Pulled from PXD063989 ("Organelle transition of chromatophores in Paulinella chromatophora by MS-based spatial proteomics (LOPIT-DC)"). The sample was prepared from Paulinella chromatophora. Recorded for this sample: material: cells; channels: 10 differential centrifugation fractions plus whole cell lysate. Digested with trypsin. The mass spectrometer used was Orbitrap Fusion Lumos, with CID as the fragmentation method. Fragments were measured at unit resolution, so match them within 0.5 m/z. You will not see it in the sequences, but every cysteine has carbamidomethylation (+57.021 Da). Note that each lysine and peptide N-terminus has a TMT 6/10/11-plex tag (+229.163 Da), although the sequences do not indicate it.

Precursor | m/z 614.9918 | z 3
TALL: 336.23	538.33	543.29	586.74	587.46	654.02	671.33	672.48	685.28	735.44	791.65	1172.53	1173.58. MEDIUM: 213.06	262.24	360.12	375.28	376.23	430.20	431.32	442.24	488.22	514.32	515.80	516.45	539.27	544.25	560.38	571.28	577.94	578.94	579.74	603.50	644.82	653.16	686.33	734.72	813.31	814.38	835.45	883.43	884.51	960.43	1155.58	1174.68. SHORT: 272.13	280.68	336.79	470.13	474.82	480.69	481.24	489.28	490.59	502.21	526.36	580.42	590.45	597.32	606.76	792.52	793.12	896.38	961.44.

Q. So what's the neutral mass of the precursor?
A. The calculation (m/z − 1.00728) × 3 returns 1841.954 Da.

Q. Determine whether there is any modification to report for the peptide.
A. No, none.

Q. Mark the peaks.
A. 262.24 y2 +SR; 375.28 y3 +I; 685.28 y5 +FY; 813.31 y6 +Q; 960.43 y7 +F; 481.24 y7++; 1172.53 y9 +PD; 586.74 y9++; 430.20 b2 +EA; 543.29 b3 +L; 671.33 b4 +Q; 336.23 b4++; 883.43 b6 +PD; 442.24 b6++; 515.80 b7++ +F; 579.74 b8++ +Q; 653.16 b9++ +F; 791.65 b11++ +YI; 577.94 y9-H2O++; 538.33 y4 or y8++; 571.28 b8-H2O++ or b8-NH3++; 431.32 b2 isotope; 544.25 b3 isotope; 672.48 b4 isotope; 686.33 y5 isotope; 814.38 y6 isotope; 884.51 b6 isotope; 961.44 y7 isotope

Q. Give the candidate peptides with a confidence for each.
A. {"EALQPDFQFYISR": "99%"}

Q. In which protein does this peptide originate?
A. Serine hydroxymethyltransferase (gylA, B1X4T2), residues 282 to 294.

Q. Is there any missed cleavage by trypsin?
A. No missed sites.

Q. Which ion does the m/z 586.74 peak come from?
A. Assignment for m/z 586.74: y9++, i.e. the last 9 residues (PDFQFYISR), charge 2+.